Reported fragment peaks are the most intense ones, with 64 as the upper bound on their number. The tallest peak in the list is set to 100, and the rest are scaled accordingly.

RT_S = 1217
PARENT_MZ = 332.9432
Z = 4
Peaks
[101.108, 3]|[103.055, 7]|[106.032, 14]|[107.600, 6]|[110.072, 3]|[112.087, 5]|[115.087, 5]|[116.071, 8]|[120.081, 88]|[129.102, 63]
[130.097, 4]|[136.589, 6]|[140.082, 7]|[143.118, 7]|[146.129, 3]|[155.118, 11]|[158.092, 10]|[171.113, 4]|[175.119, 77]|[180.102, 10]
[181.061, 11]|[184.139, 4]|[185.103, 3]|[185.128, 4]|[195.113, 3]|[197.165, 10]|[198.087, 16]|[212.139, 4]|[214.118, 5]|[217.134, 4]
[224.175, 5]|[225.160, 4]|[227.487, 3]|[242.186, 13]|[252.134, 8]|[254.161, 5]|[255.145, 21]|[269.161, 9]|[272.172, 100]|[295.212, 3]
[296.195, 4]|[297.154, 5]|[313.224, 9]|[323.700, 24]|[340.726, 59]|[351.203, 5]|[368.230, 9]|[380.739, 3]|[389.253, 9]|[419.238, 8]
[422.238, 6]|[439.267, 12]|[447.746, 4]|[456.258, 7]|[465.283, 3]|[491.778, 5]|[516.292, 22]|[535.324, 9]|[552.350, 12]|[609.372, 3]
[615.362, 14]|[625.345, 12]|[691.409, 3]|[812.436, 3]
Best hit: KLAVNM(cam)VPFPR
Estimated confidence: more likely than not
Next best: none
Neutral mass: 1327.744 Da
Fragment ions:
ion	m/z
y1 +R	175.119
y2 +P	272.172
y2^2+	136.589
y3 +F	419.238
y4 +P	516.292
y5 +V	615.362
b2 +KL	242.186
b3 +A	313.224
y1-NH3	158.092
y2-H2O	254.161
y2-NH3	255.145
b2-H2O	224.175
b2-NH3	225.160
b3-H2O	295.212
b3-NH3	296.195
a1	101.108
internal AV-CO	143.118
internal AV	171.113
internal LA	185.128
internal VN	214.118
imm(R-NH3)	112.087
imm(F)	120.081

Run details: Sampled organism(s): Homo sapiens. The sample: strain: HEK293T; material: cells; treatment: paclitaxel (mitotic arrest); time: mitosis; medium: DMEM with 10% fetal bovine serum; extract: anti-FLAG immunoprecipitation, in-gel digest. The digesting enzyme was trypsin. Spectra from Q Exactive HF, fragmentation method HCD.